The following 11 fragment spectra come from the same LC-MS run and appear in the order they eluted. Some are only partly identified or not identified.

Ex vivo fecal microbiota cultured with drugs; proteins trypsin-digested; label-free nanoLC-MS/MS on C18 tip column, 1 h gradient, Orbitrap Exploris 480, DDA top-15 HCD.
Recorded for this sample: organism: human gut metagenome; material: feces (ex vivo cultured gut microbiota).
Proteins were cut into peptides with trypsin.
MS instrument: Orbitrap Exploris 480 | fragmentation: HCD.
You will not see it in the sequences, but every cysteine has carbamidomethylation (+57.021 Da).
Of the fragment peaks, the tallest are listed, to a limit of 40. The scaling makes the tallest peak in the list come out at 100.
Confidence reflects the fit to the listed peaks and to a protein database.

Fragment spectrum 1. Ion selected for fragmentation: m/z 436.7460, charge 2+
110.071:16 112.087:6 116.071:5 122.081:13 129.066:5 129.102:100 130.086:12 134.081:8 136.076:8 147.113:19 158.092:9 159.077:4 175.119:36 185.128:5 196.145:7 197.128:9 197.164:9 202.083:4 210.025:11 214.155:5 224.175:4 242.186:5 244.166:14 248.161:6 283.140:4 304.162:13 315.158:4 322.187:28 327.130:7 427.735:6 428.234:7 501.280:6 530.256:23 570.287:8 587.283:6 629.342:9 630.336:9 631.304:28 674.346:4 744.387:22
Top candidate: KLTPEER 90%
Precursor error: +1.3 ppm; Neutral mass: 871.477 Da
Ions assigned:
110.071 16 unassigned
112.087 6 imm R-NH3
116.071 5 unassigned
122.081 13 unassigned
129.066 5 unassigned
129.102 100 unassigned
130.086 12 unassigned
134.081 8 unassigned
136.076 8 unassigned
147.113 19 unassigned
158.092 9 y1-NH3
159.077 4 unassigned
175.119 36 y1
185.128 5 unassigned
196.145 7 unassigned
197.128 9 unassigned
197.164 9 unassigned
202.083 4 unassigned
210.025 11 unassigned
214.155 5 unassigned
224.175 4 b2-H2O
242.186 5 b2
244.166 14 unassigned
248.161 6 unassigned
283.140 4 unassigned
304.162 13 y2
315.158 4 unassigned
322.187 28 unassigned
327.130 7 unassigned
427.735 6 prec-H2O++
428.234 7 prec-NH3++
501.280 6 unassigned
530.256 23 y4
570.287 8 unassigned
587.283 6 unassigned
629.342 9 unassigned
630.336 9 unassigned
631.304 28 y5
674.346 4 unassigned
744.387 22 y6

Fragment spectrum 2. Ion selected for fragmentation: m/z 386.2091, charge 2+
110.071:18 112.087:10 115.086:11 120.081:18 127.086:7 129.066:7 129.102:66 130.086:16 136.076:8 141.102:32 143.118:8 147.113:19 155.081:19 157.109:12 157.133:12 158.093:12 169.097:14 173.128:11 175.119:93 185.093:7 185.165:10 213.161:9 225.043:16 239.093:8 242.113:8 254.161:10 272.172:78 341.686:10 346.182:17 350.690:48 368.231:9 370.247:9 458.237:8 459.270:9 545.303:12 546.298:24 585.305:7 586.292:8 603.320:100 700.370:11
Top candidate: APGSIGNR 95%
Precursor error: +0.2 ppm; Neutral mass: 770.404 Da
Ions assigned:
110.071 18 unassigned
112.087 10 imm R-NH3
115.086 11 unassigned
120.081 18 unassigned
127.086 7 int(PG-CO)
129.066 7 unassigned
129.102 66 unassigned
130.086 16 unassigned
136.076 8 unassigned
141.102 32 a2
143.118 8 unassigned
147.113 19 unassigned
155.081 19 int(PG)
157.109 12 y1-H2O
157.133 12 unassigned
158.093 12 y1-NH3
169.097 14 b2
173.128 11 unassigned
175.119 93 y1
185.093 7 unassigned
185.165 10 unassigned
213.161 9 unassigned
225.043 16 unassigned
239.093 8 unassigned
242.113 8 int(PGS)
254.161 10 unassigned
272.172 78 unassigned
341.686 10 y7-H2O++
346.182 17 y3
350.690 48 y7++
368.231 9 unassigned
370.247 9 unassigned
458.237 8 unassigned
459.270 9 y4
545.303 12 unassigned
546.298 24 y5
585.305 7 y6-H2O
586.292 8 y6-NH3
603.320 100 y6
700.370 11 y7

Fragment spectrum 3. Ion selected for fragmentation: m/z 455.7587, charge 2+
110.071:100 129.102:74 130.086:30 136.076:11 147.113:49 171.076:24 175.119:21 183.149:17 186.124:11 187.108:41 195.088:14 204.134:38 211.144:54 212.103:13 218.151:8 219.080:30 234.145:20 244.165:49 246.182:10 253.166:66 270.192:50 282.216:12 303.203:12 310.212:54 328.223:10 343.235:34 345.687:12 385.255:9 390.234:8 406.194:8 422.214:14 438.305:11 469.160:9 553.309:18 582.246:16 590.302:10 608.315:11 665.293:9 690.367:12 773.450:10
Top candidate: HGQVVSVGK 98%
Precursor error: -0.4 ppm; Neutral mass: 909.503 Da
Ions assigned:
110.071 100 imm H
129.102 74 y1-H2O
130.086 30 y1-NH3
136.076 11 unassigned
147.113 49 y1
171.076 24 unassigned
175.119 21 unassigned
183.149 17 unassigned
186.124 11 y2-H2O
187.108 41 y2-NH3
195.088 14 b2
204.134 38 y2
211.144 54 unassigned
212.103 13 unassigned
218.151 8 unassigned
219.080 30 unassigned
234.145 20 unassigned
244.165 49 unassigned
246.182 10 unassigned
253.166 66 unassigned
270.192 50 unassigned
282.216 12 unassigned
303.203 12 y3
310.212 54 unassigned
328.223 10 unassigned
343.235 34 unassigned
345.687 12 unassigned
385.255 9 unassigned
390.234 8 y4
406.194 8 unassigned
422.214 14 b4
438.305 11 unassigned
469.160 9 unassigned
553.309 18 unassigned
582.246 16 unassigned
590.302 10 b6-H2O
608.315 11 b6
665.293 9 unassigned
690.367 12 unassigned
773.450 10 y8

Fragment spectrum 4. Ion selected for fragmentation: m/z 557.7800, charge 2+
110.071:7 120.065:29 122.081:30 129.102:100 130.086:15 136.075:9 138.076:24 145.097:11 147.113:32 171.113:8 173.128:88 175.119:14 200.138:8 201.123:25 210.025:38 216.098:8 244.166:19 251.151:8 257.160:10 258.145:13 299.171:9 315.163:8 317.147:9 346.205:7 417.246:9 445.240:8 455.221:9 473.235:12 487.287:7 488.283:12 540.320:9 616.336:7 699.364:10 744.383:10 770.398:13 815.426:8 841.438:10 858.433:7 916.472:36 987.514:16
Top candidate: no peptide assigned
Neutral mass: 1113.545 Da

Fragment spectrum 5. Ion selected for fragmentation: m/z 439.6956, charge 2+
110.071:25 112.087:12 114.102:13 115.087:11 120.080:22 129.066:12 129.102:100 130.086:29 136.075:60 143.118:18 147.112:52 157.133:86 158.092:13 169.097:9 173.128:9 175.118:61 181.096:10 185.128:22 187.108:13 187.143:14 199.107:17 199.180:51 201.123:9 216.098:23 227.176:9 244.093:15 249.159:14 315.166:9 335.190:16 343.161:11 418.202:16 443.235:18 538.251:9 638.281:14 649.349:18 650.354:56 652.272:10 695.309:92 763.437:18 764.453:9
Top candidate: no peptide assigned
Neutral mass: 877.377 Da

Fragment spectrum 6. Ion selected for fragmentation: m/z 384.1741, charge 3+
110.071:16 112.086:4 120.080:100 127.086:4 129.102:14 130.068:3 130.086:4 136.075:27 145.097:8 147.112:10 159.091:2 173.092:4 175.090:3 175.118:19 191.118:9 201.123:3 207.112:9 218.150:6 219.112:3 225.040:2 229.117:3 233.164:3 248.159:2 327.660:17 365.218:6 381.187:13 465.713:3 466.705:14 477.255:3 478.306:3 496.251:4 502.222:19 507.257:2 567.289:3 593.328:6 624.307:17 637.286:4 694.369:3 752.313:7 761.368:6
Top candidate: FAYDCYRR 80%
Neutral mass: 1149.500 Da
Ions assigned:
110.071 16 unassigned
112.086 4 imm R-NH3
120.080 100 imm F
127.086 4 unassigned
129.102 14 unassigned
130.068 3 unassigned
130.086 4 unassigned
136.075 27 imm Y
145.097 8 unassigned
147.112 10 unassigned
159.091 2 unassigned
173.092 4 unassigned
175.090 3 unassigned
175.118 19 y1
191.118 9 a2
201.123 3 unassigned
207.112 9 unassigned
218.150 6 unassigned
219.112 3 b2
225.040 2 unassigned
229.117 3 unassigned
233.164 3 unassigned
248.159 2 unassigned
327.660 17 y4++
365.218 6 unassigned
381.187 13 unassigned
465.713 3 unassigned
466.705 14 y6++
477.255 3 y3-NH3
478.306 3 unassigned
496.251 4 unassigned
502.222 19 y7++
507.257 2 unassigned
567.289 3 unassigned
593.328 6 unassigned
624.307 17 unassigned
637.286 4 y4-NH3
694.369 3 unassigned
752.313 7 y5-NH3
761.368 6 unassigned

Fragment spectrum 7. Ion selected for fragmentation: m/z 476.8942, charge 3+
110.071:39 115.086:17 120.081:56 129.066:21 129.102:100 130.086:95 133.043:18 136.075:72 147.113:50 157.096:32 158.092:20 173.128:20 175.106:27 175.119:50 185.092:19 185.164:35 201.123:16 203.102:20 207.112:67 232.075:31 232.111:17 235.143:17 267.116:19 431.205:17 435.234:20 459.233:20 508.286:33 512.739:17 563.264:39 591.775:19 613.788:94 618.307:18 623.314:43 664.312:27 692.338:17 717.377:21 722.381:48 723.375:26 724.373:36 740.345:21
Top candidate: TTTTCSWRPYR 95%
Precursor error: -0.6 ppm; Neutral mass: 1427.661 Da
Ions assigned:
110.071 39 unassigned
115.086 17 unassigned
120.081 56 unassigned
129.066 21 unassigned
129.102 100 unassigned
130.086 95 unassigned
133.043 18 imm C(cam)
136.075 72 imm Y
147.113 50 unassigned
157.096 32 unassigned
158.092 20 y1-NH3
173.128 20 unassigned
175.106 27 a2
175.119 50 y1
185.092 19 b2-H2O
185.164 35 unassigned
201.123 16 unassigned
203.102 20 b2
207.112 67 unassigned
232.075 31 unassigned
232.111 17 unassigned
235.143 17 unassigned
267.116 19 unassigned
431.205 17 unassigned
435.234 20 y3
459.233 20 unassigned
508.286 33 unassigned
512.739 17 y7++
563.264 39 y8++
591.775 19 unassigned
613.788 94 y9++
618.307 18 unassigned
623.314 43 unassigned
664.312 27 y10++
692.338 17 unassigned
717.377 21 unassigned
722.381 48 unassigned
723.375 26 unassigned
724.373 36 unassigned
740.345 21 unassigned

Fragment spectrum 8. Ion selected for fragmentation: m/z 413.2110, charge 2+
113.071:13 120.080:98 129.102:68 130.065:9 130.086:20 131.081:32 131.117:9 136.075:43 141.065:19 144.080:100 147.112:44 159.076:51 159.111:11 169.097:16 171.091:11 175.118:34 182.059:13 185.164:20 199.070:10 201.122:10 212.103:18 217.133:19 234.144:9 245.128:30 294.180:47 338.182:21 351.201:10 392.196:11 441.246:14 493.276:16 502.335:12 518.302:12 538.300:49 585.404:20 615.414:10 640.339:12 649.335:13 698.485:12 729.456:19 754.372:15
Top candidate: ASEPFFK 95%
Precursor error: +0.7 ppm; Neutral mass: 824.407 Da
Ions assigned:
113.071 13 unassigned
120.080 98 imm F
129.102 68 y1-H2O
130.065 9 unassigned
130.086 20 y1-NH3
131.081 32 a2
131.117 9 unassigned
136.075 43 unassigned
141.065 19 b2-H2O
144.080 100 unassigned
147.112 44 y1
159.076 51 b2
159.111 11 unassigned
169.097 16 unassigned
171.091 11 unassigned
175.118 34 unassigned
182.059 13 unassigned
185.164 20 unassigned
199.070 10 unassigned
201.122 10 unassigned
212.103 18 unassigned
217.133 19 int(PF-CO)
234.144 9 unassigned
245.128 30 int(PF)
294.180 47 y2
338.182 21 unassigned
351.201 10 unassigned
392.196 11 int(PFF)
441.246 14 y3
493.276 16 unassigned
502.335 12 unassigned
518.302 12 unassigned
538.300 49 y4
585.404 20 unassigned
615.414 10 unassigned
640.339 12 unassigned
649.335 13 y5-H2O
698.485 12 unassigned
729.456 19 unassigned
754.372 15 y6

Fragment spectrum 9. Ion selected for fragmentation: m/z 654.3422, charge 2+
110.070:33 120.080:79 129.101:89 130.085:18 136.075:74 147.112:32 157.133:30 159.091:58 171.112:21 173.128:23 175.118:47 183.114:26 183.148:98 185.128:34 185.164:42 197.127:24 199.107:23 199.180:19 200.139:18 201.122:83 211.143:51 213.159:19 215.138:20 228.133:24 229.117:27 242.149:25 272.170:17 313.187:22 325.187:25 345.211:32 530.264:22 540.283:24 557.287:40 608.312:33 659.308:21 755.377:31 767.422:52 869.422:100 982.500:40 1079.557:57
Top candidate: EVPLNFTNFRA 90%
Precursor error: +2.2 ppm; Neutral mass: 1306.670 Da
Ions assigned:
110.070 33 unassigned
120.080 79 imm F
129.101 89 unassigned
130.085 18 unassigned
136.075 74 unassigned
147.112 32 unassigned
157.133 30 unassigned
159.091 58 unassigned
171.112 21 unassigned
173.128 23 unassigned
175.118 47 unassigned
183.114 26 unassigned
183.148 98 unassigned
185.128 34 unassigned
185.164 42 unassigned
197.127 24 unassigned
199.107 23 unassigned
199.180 19 unassigned
200.139 18 unassigned
201.122 83 a2
211.143 51 unassigned
213.159 19 unassigned
215.138 20 unassigned
228.133 24 unassigned
229.117 27 b2
242.149 25 unassigned
272.170 17 unassigned
313.187 22 unassigned
325.187 25 int(PLN)
345.211 32 unassigned
530.264 22 unassigned
540.283 24 y9++
557.287 40 unassigned
608.312 33 y5
659.308 21 unassigned
755.377 31 y6
767.422 52 unassigned
869.422 100 y7
982.500 40 y8
1079.557 57 y9

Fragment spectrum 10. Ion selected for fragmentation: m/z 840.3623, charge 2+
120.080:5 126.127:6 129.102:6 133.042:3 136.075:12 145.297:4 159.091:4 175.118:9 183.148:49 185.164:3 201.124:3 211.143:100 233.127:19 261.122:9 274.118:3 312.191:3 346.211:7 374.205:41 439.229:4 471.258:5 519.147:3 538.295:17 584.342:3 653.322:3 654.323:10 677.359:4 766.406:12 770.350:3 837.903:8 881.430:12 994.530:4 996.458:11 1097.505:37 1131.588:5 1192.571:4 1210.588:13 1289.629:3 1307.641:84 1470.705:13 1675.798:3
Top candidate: no reliable match
Neutral mass: 1678.710 Da

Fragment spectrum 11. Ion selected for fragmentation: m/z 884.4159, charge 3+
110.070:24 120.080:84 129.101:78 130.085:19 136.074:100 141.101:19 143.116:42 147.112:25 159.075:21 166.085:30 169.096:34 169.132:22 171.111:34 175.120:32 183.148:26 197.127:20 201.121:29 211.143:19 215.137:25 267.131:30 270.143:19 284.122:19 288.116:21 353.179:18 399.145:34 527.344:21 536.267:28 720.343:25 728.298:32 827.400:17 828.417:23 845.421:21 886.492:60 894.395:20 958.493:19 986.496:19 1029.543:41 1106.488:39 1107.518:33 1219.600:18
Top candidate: no confident match
Neutral mass: 2650.226 Da